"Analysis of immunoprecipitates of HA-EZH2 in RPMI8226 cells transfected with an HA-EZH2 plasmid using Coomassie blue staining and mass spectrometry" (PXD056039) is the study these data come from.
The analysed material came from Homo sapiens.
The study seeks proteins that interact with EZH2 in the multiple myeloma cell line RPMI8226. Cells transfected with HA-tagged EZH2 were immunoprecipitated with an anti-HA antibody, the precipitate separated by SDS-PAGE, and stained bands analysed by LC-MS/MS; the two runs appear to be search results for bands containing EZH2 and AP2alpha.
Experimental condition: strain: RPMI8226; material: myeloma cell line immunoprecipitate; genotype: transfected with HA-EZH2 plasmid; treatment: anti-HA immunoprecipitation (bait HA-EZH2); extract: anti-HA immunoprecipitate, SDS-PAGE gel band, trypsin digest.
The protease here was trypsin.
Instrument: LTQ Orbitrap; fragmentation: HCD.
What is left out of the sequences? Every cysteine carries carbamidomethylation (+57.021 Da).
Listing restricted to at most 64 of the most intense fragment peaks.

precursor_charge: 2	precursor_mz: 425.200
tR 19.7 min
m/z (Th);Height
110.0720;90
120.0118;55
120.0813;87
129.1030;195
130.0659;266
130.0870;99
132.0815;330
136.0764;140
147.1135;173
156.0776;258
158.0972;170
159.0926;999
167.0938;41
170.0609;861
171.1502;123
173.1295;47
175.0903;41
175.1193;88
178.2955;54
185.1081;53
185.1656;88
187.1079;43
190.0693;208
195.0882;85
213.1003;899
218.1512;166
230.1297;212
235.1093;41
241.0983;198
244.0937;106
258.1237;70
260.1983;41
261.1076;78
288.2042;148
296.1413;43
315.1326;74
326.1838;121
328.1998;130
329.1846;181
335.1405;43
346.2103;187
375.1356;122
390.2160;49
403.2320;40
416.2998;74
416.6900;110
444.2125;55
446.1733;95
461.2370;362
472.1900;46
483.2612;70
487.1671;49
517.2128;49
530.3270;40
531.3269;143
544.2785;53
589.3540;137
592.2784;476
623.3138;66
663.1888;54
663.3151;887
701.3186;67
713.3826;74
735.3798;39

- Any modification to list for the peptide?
  Modifications to report: none.

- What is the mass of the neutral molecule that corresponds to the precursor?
  848.385 Da, the result of (m/z minus 1.00728) times 2.

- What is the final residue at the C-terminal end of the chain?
  K, that is, lysine.

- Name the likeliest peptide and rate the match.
  WAMDQAK (99%)

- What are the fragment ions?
  129.1030 = y1-H2O+ | 130.0870 = y1-NH3+ | 147.1135 = y1+ | 159.0926 = imm(W) | 218.1512 = y2+ | 230.1297 = a2+ | 258.1237 = b2+ | 315.1326 = internal-DQA | 328.1998 = y3-H2O+ | 329.1846 = y3-NH3+ | 346.2103 = y3+ | 375.1356 = internal-MDQ | 416.6900 = precursor-NH3++ | 444.2125 = y4-NH3+ | 446.1733 = internal-AMDQ | 461.2370 = y4+ | 592.2784 = y5+ | 663.3151 = y6+

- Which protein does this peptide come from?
  Heparan sulfate 2-O-sulfotransferase 1 (HS2ST1, Q7LGA3), residues 235 to 241.

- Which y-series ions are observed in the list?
  y1, y2, y3, y4, y5 and y6.

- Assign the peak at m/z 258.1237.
  m/z 258.1237 corresponds to b2+, i.e. the first 2 residues (WA), charge 1+.